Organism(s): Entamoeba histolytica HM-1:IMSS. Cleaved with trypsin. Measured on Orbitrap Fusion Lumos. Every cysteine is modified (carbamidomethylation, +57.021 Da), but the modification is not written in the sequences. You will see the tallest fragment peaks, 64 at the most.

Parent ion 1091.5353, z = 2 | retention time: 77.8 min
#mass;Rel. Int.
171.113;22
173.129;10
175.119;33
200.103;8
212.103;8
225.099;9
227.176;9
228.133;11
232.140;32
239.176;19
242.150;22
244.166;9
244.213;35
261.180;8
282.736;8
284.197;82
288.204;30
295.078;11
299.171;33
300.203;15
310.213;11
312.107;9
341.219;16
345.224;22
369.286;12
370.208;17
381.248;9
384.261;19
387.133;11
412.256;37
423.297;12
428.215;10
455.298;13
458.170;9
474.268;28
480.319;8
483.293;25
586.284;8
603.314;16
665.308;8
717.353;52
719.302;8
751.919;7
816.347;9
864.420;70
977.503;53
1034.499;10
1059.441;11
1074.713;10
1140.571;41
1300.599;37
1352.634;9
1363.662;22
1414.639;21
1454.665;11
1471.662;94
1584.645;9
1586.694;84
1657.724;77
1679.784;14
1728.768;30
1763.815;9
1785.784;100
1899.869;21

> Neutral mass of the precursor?
2181.056 Da [(m/z − 1.00728) × 2].

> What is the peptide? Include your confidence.
IGIIGAADGNCYLFNEELGR, 0.99

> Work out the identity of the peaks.
b2 171.113, y1 175.119, int. GAA 200.103, int. II 227.176, y2 232.140, int. IGA 242.150, b3 284.197, int. GIIG 341.219, y3 345.224, y4 474.268, y5-NH3 586.284, y5 603.314, y6 717.353, y7 864.420, y8 977.503, y9 1140.571, y10 1300.599, y11 1414.639, y12 1471.662, y13 1586.694, y14 1657.724, y15 1728.768, y16 1785.784

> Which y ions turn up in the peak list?
y1, y2, y3, y4, y5, y6, y7, y8, y9, y10, y11, y12, y13, y14, y15 and y16.